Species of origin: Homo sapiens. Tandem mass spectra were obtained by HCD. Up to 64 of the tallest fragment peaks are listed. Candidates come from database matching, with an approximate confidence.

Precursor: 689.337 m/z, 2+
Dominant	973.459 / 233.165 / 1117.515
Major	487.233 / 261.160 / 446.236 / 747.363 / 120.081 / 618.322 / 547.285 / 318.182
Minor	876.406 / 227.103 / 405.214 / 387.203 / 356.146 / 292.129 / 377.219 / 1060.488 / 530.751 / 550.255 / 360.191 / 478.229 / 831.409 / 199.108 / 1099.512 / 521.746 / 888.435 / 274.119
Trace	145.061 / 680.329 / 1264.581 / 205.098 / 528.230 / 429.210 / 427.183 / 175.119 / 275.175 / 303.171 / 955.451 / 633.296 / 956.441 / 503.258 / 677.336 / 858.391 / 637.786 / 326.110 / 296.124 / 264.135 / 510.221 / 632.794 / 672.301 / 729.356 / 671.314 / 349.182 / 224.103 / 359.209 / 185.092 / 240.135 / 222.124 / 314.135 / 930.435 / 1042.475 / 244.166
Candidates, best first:
  LFGSPEEATPSSR (confidence 99%)
Modifications: none | Chemical formula: C59H92N16O22 | Share of listed intensity explained: 93% | Cleavages seen: 11 of 12 | Species: Homo sapiens
Ions assigned:
y1	175.119
y3	349.182
y4	446.236
y5	547.285
y6	618.322
y7	747.363
y8	876.406
y9	973.459
y9^2	487.233
y10	1060.488
y10^2	530.751
y11	1117.515
y12	1264.581
y12^2	632.794
b2	261.160
b3	318.182
b4	405.214
y4-NH3	429.210
y7-H2O	729.356
y8-H2O	858.391
y9-H2O	955.451
y9-NH3	956.441
y9-H2O^2	478.229
y10-H2O	1042.475
y10-H2O^2	521.746
y11-H2O	1099.512
y11-H2O^2	550.255
b4-H2O	387.203
a2	233.165
a4	377.219
parent-H2O^2	680.329
internal GS	145.061
internal SP	185.092
internal TP	199.108
internal FG	205.098
internal PE	227.103
internal FGS-H2O	274.119
internal FGS	292.129
internal SPE-H2O	296.124
internal SPE	314.135
internal PEE	356.146
internal PEEA	427.183
internal PEEAT	528.230
imm. F	120.081
y12^2 iso1	633.296